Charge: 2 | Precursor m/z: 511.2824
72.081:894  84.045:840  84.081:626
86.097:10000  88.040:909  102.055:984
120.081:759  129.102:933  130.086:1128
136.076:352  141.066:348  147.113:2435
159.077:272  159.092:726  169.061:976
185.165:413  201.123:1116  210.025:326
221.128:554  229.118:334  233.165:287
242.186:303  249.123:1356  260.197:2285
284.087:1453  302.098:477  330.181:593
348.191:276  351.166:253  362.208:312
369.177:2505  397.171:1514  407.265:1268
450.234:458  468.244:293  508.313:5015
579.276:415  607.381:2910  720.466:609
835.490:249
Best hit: EGDLVTFLK
Assignment confidence: firm, 99%
PTMs: none; Monoisotopic mass: 1020.5492 Da; Mass error: +1.1 ppm; Bonds covered: 7 of 8; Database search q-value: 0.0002; Protein: Uncharacterized protein (PLOB_00034785, A0ABN8P1V8); Taxon: Porites lobata; Measured neutral mass: 1020.550 Da
Annotation: 72.081 (imm V), 84.045 (imm E-H2O), 84.081 (imm K-NH3), 86.097 (imm L/I), 88.040 (imm D), 102.055 (a1), 120.081 (imm F), 129.102 (y1-H2O), 130.086 (y1-NH3), 147.113 (y1), 159.077 (a2), 169.061 (b2-H2O), 201.123 (int VT), 221.128 (int TF-CO), 229.118 (int DL), 242.186 (y2-H2O), 249.123 (int TF), 260.197 (y2), 284.087 (b3-H2O), 302.098 (b3), 330.181 (int VTF-H2O), 348.191 (int VTF), 362.208 (int TFL), 397.171 (b4-H2O), 407.265 (y3), 508.313 (y4), 607.381 (y5), 720.466 (y6), 835.490 (y7)

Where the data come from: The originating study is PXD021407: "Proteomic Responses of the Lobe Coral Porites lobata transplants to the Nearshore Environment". The sample was taken from Porites lobata. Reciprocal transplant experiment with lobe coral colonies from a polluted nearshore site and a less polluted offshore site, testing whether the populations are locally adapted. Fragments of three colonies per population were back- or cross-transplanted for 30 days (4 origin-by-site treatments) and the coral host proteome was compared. Cleavage enzyme: trypsin. Data were collected with HCD fragmentation on Q Exactive.